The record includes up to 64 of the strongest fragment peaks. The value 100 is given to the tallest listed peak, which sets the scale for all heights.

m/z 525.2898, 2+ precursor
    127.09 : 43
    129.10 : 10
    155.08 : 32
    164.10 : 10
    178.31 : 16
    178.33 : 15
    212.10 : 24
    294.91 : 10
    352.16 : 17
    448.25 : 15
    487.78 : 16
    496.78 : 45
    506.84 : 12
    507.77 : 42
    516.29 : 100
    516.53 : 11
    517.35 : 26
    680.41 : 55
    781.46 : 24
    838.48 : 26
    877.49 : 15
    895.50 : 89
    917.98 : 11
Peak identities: {"y4": 517.35, "y5": 680.41, "y6": 781.46, "y7": 838.48, "y8": 895.50, "y8²⁺": 448.25, "y9²⁺": 496.78, "b2": 155.08, "b3": 212.10, "y1-H2O": 129.10, "y8-H2O": 877.49, "y9-H2O²⁺": 487.78, "b5-H2O": 352.16, "a2": 127.09, "precursor-H2O²⁺": 516.29}
Top candidate: GPGGTYTIRK
How sure: near certain, 99%
Mods: none
Elemental formula: C46H76N14O14
Theoretical neutral mass: 1048.5665 Da
Precursor error: -1.4 ppm
Bonds covered: 6 of 9
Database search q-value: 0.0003
Precursor neutral mass: 1048.565 Da
Residues whose order the peaks leave open: T7-K10

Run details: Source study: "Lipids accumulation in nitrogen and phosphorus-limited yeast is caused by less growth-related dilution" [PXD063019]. Species in the dataset: Yarrowia lipolytica and Rhodotorula toruloides. The sample: strain: IFO0880; material: cells; method: label-free data-dependent acquisition, Orbitrap Fusion Lumos. The digestion used trypsin. Precursors were fragmented using HCD.